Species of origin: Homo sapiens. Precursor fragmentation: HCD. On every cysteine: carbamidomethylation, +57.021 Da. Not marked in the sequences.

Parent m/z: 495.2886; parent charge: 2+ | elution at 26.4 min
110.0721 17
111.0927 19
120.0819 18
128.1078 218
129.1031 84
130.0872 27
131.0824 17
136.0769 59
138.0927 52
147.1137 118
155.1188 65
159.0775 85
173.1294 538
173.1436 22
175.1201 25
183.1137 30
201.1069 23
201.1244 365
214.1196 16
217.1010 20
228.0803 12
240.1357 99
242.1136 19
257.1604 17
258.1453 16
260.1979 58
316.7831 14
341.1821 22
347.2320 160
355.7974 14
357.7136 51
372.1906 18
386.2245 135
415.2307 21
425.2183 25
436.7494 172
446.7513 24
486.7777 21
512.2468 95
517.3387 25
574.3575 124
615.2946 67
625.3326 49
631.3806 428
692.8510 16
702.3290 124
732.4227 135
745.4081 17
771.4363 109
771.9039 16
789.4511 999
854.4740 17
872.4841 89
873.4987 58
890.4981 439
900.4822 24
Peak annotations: y1 = 147.1137; y2 = 260.1979; y3 = 347.2320; y5 = 517.3387; y6 = 574.3575; y7 = 631.3806; y8 = 732.4227; y9 = 789.4511; y10 = 890.4981; b2 = 201.1244; b3 = 258.1453; y1-H2O = 129.1031; y1-NH3 = 130.0872; y8-H2O 2+ = 357.7136; y9-H2O = 771.4363; y9-H2O 2+ = 386.2245; y10-H2O = 872.4841; y10-H2O 2+ = 436.7494; b2-H2O = 183.1137; b3-H2O = 240.1357; b4-H2O = 341.1821; b7-H2O = 512.2468; b8-H2O = 625.3326; a2 = 173.1294; precursor-NH3 2+ = 486.7777; TG-CO internal = 131.0824; TG internal = 159.0775
Sequences that fit:
#1 VTGTGGGISLK	99%
Molecular formula: C42H76N12O15
Precursor error: +7.4 ppm
Explained intensity: 81%
Backbone bonds with an ion: 9 of 10
Protein: Methylthioribulose-1-phosphate dehydratase (APIP, Q96GX9)
Position in protein: 41-51
Organism: Homo sapiens
Neutral mass: 988.563 Da
Residues the ladder does not order: G7-I8